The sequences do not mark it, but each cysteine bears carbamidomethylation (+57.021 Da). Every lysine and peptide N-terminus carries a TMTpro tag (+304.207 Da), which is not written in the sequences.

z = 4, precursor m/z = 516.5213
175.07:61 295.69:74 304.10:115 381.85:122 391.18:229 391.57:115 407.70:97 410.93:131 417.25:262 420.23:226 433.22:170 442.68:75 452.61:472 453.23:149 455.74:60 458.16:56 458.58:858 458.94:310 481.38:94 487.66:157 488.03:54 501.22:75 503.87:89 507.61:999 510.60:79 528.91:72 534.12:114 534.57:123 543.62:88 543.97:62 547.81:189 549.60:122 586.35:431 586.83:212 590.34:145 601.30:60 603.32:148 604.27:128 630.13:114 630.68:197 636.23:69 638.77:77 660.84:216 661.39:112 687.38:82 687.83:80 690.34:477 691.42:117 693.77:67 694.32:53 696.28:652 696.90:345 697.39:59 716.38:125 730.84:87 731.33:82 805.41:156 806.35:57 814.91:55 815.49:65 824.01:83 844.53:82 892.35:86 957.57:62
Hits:
* FTVRPEHSDSWIER	0.99
Mods: only the fixed ones
Calculated mass: 2062.0557 Da
Mass error: +0.2 ppm
Explained intensity: 31%
Bond coverage: 8 of 13
Protein match: Antibiotic biosynthesis monooxygenase (KY5_4705, A0A291QE38)
Organism: Streptomyces formicae
Neutral mass: 2062.056 Da
Peak annotations: 175.07 y1; 304.10 y2; 417.25 y3; 453.23 b5^2+; 458.58 b9^3+; 586.35 b7^2+; 603.32 y4; 630.13 b8^2+; 687.38 b9^2+; 690.34 y5; 691.42 y5 isotope; 730.84 b10^2+; 805.41 y6; 814.91 b11-18^2+; 824.01 b11^2+; 892.35 y7

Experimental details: The sample was obtained from Streptomyces formicae. Conditions of this sample: material: whole-cell biomass; medium: SFM agar; time: 5 days growth. Proteins were subjected to digestion with trypsin. The fragmentation method was CID, and the measurements were made on Orbitrap Eclipse. Low-resolution MS/MS; allow 0.5 m/z on fragment masses.